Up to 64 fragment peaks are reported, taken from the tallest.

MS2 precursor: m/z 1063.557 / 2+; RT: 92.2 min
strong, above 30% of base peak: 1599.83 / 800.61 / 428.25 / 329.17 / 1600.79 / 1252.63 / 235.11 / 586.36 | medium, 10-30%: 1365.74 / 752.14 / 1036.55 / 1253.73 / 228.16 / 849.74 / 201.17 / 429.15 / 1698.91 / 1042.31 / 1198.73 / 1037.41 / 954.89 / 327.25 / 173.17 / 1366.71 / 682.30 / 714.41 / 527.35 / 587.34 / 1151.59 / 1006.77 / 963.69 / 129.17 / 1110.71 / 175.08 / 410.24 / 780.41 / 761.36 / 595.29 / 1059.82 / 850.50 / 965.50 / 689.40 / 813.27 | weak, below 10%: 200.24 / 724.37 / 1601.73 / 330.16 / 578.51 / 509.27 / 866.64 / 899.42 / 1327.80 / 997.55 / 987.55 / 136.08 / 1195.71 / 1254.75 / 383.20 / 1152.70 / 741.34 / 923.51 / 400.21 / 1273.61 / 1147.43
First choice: TVQVVPHITDAIQEW(kyn)VMR
Est. probability: 85%
Lower-ranked matches: n/a
Chemical formula: C94H152N26O28S
Matched intensity: 64%
Bonds covered: 13 of 17
Protein match: CTP synthase 1 (CTPS1, P17812)
Taxon: Homo sapiens
Measured neutral mass: 2125.099 Da
Fragment annotation: 173.17 = a2, 175.08 = y1, 201.17 = b2, 329.17 = b3, 400.21 = a4, 410.24 = b4-H2O, 428.25 = b4, 429.15 = b4 13C, 509.27 = b5-H2O, 527.35 = b5, 595.29 = y4, 724.37 = y5, 752.14 = y12(2+), 761.36 = b7, 800.61 = y13(2+), 899.42 = y15(2+), 963.69 = y16(2+), 965.50 = y7, 1036.55 = y8, 1037.41 = y8 13C, 1151.59 = y9, 1152.70 = y9 13C, 1252.63 = y10, 1253.73 = y10 13C, 1365.74 = y11, 1366.71 = y11 13C, 1599.83 = y13, 1600.79 = y13 13C, 1698.91 = y14

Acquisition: Species sampled: Homo sapiens. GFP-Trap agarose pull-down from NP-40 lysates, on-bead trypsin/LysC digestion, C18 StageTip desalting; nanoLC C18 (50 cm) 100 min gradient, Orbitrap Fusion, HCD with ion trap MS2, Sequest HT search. The sample: strain: HEK293T; material: cells; extract: GFP-Trap immunoprecipitate, on-bead tryptic digest. Cleaved with trypsin. The peptide ions were fragmented by HCD; the mass spectrometer was Orbitrap Fusion. Fragments were measured at unit resolution, so match them within 0.5 m/z.